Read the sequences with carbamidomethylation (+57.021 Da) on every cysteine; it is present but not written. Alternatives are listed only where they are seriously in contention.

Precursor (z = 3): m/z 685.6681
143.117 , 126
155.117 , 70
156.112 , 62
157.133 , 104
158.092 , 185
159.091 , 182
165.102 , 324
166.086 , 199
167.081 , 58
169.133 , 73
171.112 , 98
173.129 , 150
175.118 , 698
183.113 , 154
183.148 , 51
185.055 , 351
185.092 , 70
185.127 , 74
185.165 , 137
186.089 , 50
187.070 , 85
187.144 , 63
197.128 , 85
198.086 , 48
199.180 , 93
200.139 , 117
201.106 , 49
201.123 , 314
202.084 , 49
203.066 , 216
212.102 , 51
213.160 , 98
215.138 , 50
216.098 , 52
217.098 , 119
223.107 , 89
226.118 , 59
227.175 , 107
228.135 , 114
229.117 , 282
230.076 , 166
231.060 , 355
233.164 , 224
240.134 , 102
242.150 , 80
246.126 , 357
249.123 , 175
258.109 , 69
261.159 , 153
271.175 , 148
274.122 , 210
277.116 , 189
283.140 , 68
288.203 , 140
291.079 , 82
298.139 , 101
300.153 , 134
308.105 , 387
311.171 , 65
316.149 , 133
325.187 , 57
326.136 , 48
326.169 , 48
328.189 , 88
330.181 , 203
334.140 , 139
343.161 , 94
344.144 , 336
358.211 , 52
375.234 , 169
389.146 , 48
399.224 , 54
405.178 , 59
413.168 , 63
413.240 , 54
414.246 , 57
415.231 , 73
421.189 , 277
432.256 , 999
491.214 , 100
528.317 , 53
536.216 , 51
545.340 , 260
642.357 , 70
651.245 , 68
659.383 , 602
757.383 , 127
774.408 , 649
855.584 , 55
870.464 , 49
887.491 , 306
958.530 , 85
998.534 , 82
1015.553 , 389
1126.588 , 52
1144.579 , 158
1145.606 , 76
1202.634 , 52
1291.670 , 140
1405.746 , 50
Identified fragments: y1+ (175.118) | y2+ (288.203) | y3+ (375.234) | y4+ (432.256) | y5+ (545.340) | y6+ (659.383) | y7+ (774.408) | y8+ (887.491) | y9+ (958.530) | y10+ (1015.553) | y12+ (1291.670) | b2+ (231.060) | b3+ (344.144) | b4+ (491.214) | b5+ (651.245) | y1-NH3+ (158.092) | y2-NH3+ (271.175) | y3-NH3+ (358.211) | y4-H2O+ (414.246) | y4-NH3+ (415.231) | y5-NH3+ (528.317) | y6-NH3+ (642.357) | y7-NH3+ (757.383) | y8-NH3+ (870.464) | y10-NH3+ (998.534) | y11-H2O+ (1126.588) | b3-H2O+ (326.136) | a2+ (203.066) | a3+ (316.149) | int. LG-CO (143.117) | int. AL-CO (157.133) | int. LG (171.112) | int. SL-CO (173.129) | int. SL-H2O (183.113) | int. AL (185.127) | int. EG (187.070) | int. NL-CO (200.139) | int. SL (201.123) | int. DN-CO (202.084) | int. NL (228.135) | int. DI (229.117) | int. DN (230.076) | int. IF-CO (233.164) | int. GAL (242.150) | int. CL-CO (246.126) | int. FE-CO (249.123) | int. EGA (258.109) | int. IF (261.159) | int. CL (274.122) | int. FE (277.116) | int. ALD (300.153) | int. FC (308.105) | int. FEG (334.140) | int. LDN (343.161) | int. FEGA (405.178) | int. IFC (421.189) | int. DIFC (536.216)
Candidates, best first:
  DDIFCLFEGALDNLGSLR, 0.99
Modified residues: only the fixed ones; Chemical formula: C90H139N23O30S; Monoisotopic mass: 2053.9779 Da; Error: +2.2 ppm; Backbone bonds with an ion: 15 of 17; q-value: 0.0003; Order not shown by the fragments: F7-E8

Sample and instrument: Digestion of the proteins employed trypsin. MS/MS fragmentation: HCD.